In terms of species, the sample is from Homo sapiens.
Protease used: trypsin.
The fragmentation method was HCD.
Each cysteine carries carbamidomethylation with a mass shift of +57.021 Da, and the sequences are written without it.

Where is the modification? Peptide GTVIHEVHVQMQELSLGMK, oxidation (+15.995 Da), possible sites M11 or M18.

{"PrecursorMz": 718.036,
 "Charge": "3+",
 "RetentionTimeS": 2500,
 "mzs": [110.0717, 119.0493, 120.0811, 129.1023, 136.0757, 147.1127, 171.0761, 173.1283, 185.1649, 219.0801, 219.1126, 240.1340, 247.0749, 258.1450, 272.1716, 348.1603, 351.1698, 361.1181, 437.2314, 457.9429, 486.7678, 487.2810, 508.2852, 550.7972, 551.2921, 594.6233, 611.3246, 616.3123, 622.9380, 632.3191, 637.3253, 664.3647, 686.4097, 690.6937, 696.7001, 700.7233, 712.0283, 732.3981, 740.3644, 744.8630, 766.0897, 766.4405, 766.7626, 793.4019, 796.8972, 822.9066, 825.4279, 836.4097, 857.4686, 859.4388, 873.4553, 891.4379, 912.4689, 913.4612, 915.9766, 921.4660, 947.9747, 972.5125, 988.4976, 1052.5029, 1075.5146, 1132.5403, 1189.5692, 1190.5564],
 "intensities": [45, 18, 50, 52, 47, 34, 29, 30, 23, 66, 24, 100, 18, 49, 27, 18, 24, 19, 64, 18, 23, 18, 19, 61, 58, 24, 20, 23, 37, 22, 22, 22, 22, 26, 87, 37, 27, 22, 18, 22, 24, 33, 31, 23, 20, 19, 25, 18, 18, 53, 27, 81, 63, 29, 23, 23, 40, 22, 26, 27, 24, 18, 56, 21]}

The modification is assigned to M18: GTVIHEVHVQMQELSLGM[Oxidation]K. What is seen for y3 at 351.1698, y5 at 551.2921 and y7 at 793.4019 fits M18 and does not fit M11.

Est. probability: 0.99
Annotation: imm. H (110.07), y1-18 (129.10), y1 (147.11), b3-18 (240.13), b3 (258.15), y3 (351.17), b8^2 (437.23), b9^2 (486.77), b5 (508.29), b10^2 (550.80), y5 (551.29), b11^2 (616.31), y16^3 (632.32), b6 (637.33), y6 (664.36), precursor-64^3 (696.70), precursor-18^3 (712.03), b13^2 (744.86), y7 (793.40), y14^2 (822.91), b15-17^2 (836.41), y8-64 (857.47), y15-64^2 (859.44), b8 (873.46), y15^2 (891.44), y16-64^2 (915.98), y8 (921.47), y16^2 (947.97), b9 (972.51), y17-18^2 (988.50), y9 (1052.50)